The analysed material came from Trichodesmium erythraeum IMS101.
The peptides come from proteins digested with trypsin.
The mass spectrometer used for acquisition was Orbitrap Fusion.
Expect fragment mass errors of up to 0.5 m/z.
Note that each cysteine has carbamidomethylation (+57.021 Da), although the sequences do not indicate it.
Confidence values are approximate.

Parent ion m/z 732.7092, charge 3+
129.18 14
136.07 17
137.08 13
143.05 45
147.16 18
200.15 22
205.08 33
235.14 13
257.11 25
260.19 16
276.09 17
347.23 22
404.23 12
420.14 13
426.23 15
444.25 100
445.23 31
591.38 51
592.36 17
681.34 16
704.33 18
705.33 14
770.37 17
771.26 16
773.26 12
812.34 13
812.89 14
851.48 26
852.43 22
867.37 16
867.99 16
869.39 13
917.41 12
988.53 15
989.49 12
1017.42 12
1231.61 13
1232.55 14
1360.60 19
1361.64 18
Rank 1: GLFGAQYVEENHFLFPSLK, 99%
Modifications: none
Elemental formula: C105H150N24O28
Error: +0.3 ppm
Matched intensity: 61%
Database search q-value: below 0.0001
Protein: DUF3155 domain-containing protein (Tery_3913, Q10XS9)
Measured neutral mass: 2195.106 Da
Stretches of unproven order: G1-Q6, Y7-V8, E10-N11
What each peak is: {"147.16": "y1", "260.19": "y2", "347.23": "y3", "444.25": "y4", "591.38": "y5", "704.33": "y6", "851.48": "y7", "988.53": "y8", "1231.61": "y10", "1360.60": "y11", "681.34": "y11^2+", "812.34": "y13^2+", "129.18": "y1-H2O", "867.99": "b15-H2O^2+", "143.05": "a2", "426.23": "y4-H2O or y7^2+", "136.07": "immonium Y", "445.23": "y4 isotope", "592.36": "y5 isotope", "1361.64": "y11 isotope"}